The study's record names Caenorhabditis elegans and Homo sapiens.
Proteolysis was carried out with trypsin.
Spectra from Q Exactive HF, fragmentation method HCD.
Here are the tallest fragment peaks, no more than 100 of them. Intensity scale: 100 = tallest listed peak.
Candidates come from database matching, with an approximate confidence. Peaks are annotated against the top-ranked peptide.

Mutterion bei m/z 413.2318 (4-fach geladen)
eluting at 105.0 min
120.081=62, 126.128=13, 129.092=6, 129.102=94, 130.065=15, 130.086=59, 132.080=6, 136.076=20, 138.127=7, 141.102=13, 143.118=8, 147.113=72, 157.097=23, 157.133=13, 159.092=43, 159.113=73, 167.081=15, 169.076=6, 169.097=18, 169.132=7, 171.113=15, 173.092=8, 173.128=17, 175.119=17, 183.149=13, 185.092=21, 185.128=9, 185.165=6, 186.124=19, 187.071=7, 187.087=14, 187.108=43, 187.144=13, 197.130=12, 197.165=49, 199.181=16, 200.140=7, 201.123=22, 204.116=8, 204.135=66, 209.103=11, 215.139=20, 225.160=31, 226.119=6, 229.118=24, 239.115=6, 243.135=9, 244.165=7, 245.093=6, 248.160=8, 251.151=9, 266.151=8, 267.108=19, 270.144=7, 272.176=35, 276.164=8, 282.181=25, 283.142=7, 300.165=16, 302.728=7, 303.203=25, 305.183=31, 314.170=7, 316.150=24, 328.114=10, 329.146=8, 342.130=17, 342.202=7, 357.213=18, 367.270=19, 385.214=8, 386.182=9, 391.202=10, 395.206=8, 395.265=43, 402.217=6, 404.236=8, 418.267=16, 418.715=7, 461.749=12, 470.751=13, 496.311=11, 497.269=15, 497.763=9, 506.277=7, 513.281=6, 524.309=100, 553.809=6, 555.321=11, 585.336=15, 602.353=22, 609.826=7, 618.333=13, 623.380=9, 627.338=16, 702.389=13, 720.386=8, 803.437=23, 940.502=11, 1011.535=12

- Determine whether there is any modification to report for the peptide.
  No, there is none to report.

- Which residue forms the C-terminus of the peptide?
  K (lysine).

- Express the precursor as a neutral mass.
  Neutral mass = 4 × (m/z − 1.00728) = 1648.898 Da.

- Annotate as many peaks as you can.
  y1 +K (147.113), y2 +T (248.160), y3 +G (305.183), y4 +L (418.267), y5 +H (555.321), y6 +F (702.389), y7 +T (803.437), y7^2 (402.217), y8 +H (940.502), y8^2 (470.751), y8^3 (314.170), y9 +A (1011.535), y9^2 (506.277), y11^2 +EI (627.338), y13^2 +SV (720.386), y1-H2O (129.102), y1-NH3 (130.086), y4-NH3^2 (201.123), y8-H2O^2 (461.749), y9-H2O^2 (497.269), y9-NH3^2 (497.763), y10-H2O^2 (553.809), y11-H2O^2 (618.333), a2 (183.149), int. SVE (316.150), int. VEI (342.202), int. HTF (386.182), imm F (120.081)

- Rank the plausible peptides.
    IPSVEIAHTFHLGTK 0.99

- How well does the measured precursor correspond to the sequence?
  The m/z calculates to 413.2307, so the error is +2.7 ppm.

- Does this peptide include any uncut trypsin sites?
  No.

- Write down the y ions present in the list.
  y1, y2, y3, y4, y5, y6, y7, y8, y9, y11 and y13.

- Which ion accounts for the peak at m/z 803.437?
  m/z 803.437 is due to y7, that is, the last 7 residues (TFHLGTK), charge 1+.